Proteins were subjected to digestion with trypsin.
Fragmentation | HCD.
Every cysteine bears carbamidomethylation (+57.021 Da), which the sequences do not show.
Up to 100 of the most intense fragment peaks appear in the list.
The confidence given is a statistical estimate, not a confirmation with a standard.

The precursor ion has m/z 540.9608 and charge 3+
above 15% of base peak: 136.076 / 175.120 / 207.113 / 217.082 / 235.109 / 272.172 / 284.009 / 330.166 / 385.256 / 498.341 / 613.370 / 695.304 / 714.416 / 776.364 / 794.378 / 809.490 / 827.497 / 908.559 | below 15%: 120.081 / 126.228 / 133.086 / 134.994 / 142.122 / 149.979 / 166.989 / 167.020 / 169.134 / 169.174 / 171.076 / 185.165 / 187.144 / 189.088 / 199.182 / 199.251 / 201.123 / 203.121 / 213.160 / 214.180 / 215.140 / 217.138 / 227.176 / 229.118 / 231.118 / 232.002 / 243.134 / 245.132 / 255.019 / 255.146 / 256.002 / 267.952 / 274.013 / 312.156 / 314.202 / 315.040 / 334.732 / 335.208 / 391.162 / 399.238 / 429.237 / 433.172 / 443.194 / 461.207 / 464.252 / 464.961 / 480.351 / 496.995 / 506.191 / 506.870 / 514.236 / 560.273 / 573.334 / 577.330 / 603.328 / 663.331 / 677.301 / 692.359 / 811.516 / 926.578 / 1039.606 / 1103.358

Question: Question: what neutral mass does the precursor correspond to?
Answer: M = (m/z − 1.00728) × 3 = 1619.861 Da.

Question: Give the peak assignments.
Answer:
136.076	immonium Y
175.120	y1
185.165	int VL-CO
187.144	int LT-CO
189.088	int SE-CO
199.182	int LL-CO
201.123	int DL-CO
203.121	int MV-CO
207.113	a2
213.160	int VL
215.140	int LT
217.082	int SE
217.138	int LM-CO
227.176	int LL
229.118	int DL
231.118	int MV
235.109	b2
243.134	int EL
245.132	int LM
255.146	y2-NH3
272.172	y2
312.156	int SEL-H2O
330.166	int SEL
385.256	y3
429.237	int VLTD
433.172	b4-H2O
461.207	int SELM
498.341	y4
613.370	y5
677.301	b6-H2O
695.304	b6
714.416	y6
776.364	b7-H2O
794.378	b7
809.490	y7-H2O
827.497	y7
908.559	y8-H2O
926.578	y8
1039.606	y9-H2O

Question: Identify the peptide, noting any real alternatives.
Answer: AYSELMVLTDLLPR [99%]

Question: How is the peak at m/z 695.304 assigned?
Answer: The peak at m/z 695.304 is b6: the first 6 residues (AYSELM), charge 1+.

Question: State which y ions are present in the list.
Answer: y1, y2, y3, y4, y5, y6, y7 and y8.

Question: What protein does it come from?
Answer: Mediator of RNA polymerase II transcription subunit 14 (MED14, O60244), residues 62 to 75.